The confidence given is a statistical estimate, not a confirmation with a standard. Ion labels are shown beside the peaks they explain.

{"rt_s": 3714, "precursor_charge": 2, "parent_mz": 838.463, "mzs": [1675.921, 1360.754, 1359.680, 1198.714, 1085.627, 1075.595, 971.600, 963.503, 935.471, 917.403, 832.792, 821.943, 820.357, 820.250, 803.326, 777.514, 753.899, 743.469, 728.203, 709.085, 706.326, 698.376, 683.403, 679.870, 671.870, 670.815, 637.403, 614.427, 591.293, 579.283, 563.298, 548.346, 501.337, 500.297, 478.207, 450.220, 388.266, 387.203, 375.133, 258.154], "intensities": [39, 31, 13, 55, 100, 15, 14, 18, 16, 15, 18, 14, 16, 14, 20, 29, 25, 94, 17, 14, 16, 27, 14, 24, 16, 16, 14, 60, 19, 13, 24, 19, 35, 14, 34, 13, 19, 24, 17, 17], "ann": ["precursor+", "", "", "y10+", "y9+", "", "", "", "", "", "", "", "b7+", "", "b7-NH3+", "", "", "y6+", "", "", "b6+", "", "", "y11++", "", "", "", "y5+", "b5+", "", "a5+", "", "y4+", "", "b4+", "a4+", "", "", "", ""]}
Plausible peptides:
1. GLFC[Carbamidomethyl]LDNLELLLQK | 99%
Mods: carbamidomethylation on C4 | Calculated monoisotopic mass: 1674.9015 Da | Intensity explained: 54% | Bond coverage: 8 of 13 | Neutral mass: 1674.911 Da | Order taken from the database: G1-F3, L11-K14

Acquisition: The biological source of the sample is Flavobacterium johnsoniae. Digestion was done with trypsin. The mass spectrometer used for acquisition was timsTOF Pro.